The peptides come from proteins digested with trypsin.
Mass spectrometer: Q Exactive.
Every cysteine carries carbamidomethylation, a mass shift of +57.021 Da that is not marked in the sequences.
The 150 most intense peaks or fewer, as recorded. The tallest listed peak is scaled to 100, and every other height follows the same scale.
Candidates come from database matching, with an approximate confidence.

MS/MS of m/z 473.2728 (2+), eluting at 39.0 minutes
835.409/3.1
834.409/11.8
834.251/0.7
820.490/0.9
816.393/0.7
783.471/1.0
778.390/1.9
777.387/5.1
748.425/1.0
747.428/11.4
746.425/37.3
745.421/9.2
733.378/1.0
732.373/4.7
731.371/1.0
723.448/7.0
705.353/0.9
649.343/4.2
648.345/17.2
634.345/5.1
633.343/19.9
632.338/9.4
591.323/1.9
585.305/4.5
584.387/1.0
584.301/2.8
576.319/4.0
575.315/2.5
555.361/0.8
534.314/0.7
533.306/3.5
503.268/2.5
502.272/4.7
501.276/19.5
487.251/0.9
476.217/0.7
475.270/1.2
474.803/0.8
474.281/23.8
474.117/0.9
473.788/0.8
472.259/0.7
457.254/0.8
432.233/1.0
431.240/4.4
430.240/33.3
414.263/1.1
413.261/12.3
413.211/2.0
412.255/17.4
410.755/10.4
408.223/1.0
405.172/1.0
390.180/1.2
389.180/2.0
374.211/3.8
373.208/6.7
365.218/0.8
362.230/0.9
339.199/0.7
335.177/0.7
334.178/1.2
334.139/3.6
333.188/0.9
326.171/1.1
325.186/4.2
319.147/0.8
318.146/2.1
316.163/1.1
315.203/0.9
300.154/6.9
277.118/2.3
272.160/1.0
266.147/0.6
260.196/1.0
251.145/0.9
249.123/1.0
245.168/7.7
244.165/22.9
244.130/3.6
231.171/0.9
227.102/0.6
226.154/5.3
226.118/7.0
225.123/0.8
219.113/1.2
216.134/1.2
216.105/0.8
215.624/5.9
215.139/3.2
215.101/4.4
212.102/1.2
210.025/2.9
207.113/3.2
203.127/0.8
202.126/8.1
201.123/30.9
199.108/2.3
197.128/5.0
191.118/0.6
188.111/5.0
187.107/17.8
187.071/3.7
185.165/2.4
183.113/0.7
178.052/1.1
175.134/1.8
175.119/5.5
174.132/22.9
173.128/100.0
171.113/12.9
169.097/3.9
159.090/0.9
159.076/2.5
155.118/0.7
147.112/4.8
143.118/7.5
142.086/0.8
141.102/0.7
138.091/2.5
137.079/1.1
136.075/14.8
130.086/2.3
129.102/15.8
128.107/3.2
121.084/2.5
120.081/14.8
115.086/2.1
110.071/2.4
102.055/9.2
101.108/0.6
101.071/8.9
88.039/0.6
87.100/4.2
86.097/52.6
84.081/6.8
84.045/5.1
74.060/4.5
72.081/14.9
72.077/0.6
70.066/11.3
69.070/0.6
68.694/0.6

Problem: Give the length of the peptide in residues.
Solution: Its length is 9 residues.

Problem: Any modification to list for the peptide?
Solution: No, none.

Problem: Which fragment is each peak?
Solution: 70.066 (imm. P); 72.081 (imm. V); 74.060 (a1); 84.081 (imm. K-NH3); 86.097 (imm. L/I); 87.100 (imm. L/I isotope); 101.108 (imm. K); 129.102 (y1-H2O); 130.086 (y1-NH3); 136.075 (imm. Y); 137.079 (imm. Y isotope); 141.102 (int PA-CO); 143.118 (int IG-CO); 147.112 (y1); 169.097 (int PA); 171.113 (int IG); 173.128 (a2); 174.132 (a2 isotope); 175.134 (a2 2nd isotope); 183.113 (b2-H2O); 201.123 (b2); 202.126 (b2 isotope); 203.127 (b2 2nd isotope); 226.154 (y2-H2O); 244.165 (y2); 245.168 (y2 isotope); 266.147 (int PAP); 315.203 (y3); 318.146 (int GYP); 319.147 (int GYP isotope); 389.180 (int GYPA); 412.255 (y4); 575.315 (y5); 632.338 (y6); 745.421 (y7)

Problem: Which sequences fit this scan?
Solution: TVIGYPAPK
Match confidence: 0.99
Other contenders: none

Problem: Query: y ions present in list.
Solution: y1, y2, y3, y4, y5, y6 and y7.